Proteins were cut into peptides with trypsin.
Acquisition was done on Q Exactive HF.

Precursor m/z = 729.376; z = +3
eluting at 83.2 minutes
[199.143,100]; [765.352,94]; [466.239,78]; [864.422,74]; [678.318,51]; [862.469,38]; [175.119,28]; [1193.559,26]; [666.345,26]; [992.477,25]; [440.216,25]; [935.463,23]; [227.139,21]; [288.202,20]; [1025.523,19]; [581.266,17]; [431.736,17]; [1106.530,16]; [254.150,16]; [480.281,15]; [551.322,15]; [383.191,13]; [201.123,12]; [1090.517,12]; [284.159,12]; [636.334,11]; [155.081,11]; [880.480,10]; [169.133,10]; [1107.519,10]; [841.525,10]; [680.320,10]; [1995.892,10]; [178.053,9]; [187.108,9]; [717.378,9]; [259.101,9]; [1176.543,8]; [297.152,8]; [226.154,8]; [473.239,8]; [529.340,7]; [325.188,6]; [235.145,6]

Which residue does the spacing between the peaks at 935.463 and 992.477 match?
A gap of 57.014 fits glycine (G), residue mass 57.021.

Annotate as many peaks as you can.
175.119 y1 | 466.239 y4 | 581.266 y5 | 678.318 y6 | 765.352 y7 | 864.422 y8 | 935.463 y9 | 992.477 y10 | 1106.530 y11 | 1193.559 y12 | 227.139 b2 | 284.159 b3 | 480.281 b5 | 551.322 b6 | 666.345 b7 | 880.480 b9 | 1176.543 y12-NH3 | 862.469 b9-H2O | 199.143 a2 | 155.081 int(GP) | 187.108 int(VS) | 201.123 int(IS) | 254.150 int(GPV) | 259.101 int(SNG) | 325.188 int(GPVA) | 383.191 int(PVAD) | 1107.519 y11 13C

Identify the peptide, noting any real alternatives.
[Acetyl]-AIGPVADLTISNGAVSPDGFSR - 99%

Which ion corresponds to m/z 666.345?
m/z 666.345 corresponds to b7, i.e. the first 7 residues (AIGPVAD), charge 1+.